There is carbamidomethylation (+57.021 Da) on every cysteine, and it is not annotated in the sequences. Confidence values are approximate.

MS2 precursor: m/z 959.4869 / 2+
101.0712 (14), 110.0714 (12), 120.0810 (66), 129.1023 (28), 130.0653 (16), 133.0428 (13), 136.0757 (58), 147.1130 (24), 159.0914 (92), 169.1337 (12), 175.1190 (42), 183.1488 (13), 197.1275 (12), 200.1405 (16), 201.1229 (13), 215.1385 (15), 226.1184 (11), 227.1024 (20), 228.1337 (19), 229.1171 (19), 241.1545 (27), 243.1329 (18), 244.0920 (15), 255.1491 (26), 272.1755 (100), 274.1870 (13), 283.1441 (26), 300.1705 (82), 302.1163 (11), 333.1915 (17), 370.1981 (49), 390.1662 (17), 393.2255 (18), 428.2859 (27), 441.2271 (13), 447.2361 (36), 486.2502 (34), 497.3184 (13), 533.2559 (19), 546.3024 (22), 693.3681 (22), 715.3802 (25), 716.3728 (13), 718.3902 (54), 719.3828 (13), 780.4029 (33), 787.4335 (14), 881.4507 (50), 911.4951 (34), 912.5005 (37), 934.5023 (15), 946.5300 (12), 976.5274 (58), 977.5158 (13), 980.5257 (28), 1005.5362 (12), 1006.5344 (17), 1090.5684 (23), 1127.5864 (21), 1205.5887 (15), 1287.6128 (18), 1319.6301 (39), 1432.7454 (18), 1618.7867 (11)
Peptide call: WLWLNDNPVSFVNWK
Reliability: 0.99
Mods: none; Elemental formula: C94H128N22O22; Calculated monoisotopic mass: 1916.9574 Da; Mass error: +1.0 ppm; Intensity explained: 46%; Bonds covered: 12 of 14; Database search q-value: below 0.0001; Order not fixed by the main ion series: W1-L2, P8-V9
Matched peaks: 147.1130 (y1) | 333.1915 (y2) | 447.2361 (y3) | 546.3024 (y4) | 693.3681 (y5) | 780.4029 (y6) | 976.5274 (y8) | 1090.5684 (y9) | 1205.5887 (y10) | 1319.6301 (y11) | 1432.7454 (y12) | 1618.7867 (y13) | 300.1705 (b2) | 486.2502 (b3) | 129.1023 (y1-H2O) | 272.1755 (a2) | 169.1337 (PV-CO internal) | 197.1275 (PV internal) | 200.1405 (LN-CO internal) | 228.1337 (LN internal) | 120.0810 (Imm-F) | 159.0914 (Imm-W)

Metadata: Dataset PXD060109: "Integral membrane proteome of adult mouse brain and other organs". This sample is of Mus musculus origin. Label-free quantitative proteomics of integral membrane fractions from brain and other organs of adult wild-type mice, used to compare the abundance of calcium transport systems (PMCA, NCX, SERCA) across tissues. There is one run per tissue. Sample conditions: genotype: wild type; material: skeletal muscle; extract: integral membrane fraction (carbonate-extracted); time: adult. Protease for the digest: trypsin.